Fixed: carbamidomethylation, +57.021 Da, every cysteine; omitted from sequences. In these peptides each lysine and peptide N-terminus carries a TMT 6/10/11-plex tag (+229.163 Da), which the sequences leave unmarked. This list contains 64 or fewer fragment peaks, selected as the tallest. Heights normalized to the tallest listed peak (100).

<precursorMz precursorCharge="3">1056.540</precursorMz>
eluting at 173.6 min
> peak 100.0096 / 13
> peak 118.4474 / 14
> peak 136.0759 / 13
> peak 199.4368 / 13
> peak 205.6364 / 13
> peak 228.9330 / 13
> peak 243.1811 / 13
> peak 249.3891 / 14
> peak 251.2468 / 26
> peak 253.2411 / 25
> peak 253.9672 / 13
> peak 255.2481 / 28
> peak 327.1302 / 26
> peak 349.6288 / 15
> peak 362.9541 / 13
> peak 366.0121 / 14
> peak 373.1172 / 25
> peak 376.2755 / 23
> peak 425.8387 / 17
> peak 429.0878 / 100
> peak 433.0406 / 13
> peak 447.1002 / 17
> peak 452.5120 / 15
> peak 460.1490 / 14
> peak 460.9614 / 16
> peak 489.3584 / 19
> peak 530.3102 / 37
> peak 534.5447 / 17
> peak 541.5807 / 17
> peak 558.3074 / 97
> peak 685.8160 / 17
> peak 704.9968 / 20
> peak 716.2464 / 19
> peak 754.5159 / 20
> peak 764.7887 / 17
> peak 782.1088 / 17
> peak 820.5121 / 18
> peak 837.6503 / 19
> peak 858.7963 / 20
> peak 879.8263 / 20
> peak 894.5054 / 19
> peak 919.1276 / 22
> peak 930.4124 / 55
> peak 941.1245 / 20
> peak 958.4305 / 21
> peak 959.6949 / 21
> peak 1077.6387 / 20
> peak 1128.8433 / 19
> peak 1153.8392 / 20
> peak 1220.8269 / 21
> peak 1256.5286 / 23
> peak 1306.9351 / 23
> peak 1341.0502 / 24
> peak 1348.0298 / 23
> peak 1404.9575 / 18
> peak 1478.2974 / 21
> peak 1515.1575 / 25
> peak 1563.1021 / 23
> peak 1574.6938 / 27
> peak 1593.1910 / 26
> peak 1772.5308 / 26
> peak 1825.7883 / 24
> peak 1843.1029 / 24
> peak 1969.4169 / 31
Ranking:
* DGGVPCDPDNIYLTTGASDGIVTMLK [possible]
Measured neutral mass: 3166.598 Da
Fragment assignments: 136.0759 immonium Y; 376.2755 y1; 489.3584 y2; 530.3102 a4; 558.3074 b4; 820.5121 y5; 930.4124 b7; 1256.5286 b10

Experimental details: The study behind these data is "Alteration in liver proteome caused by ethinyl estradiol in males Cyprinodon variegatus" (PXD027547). Species: Cyprinodon variegatus. Recorded for this sample: run type: fraction series; material: liver; sex: male; TMT mix: 5 ethinyl estradiol 100 ng/L pools and 5 solvent control (DMSO) pools; time: 7 days exposure. The protein sample was treated with trypsin for digestion. The measurements were made on LTQ Orbitrap Elite.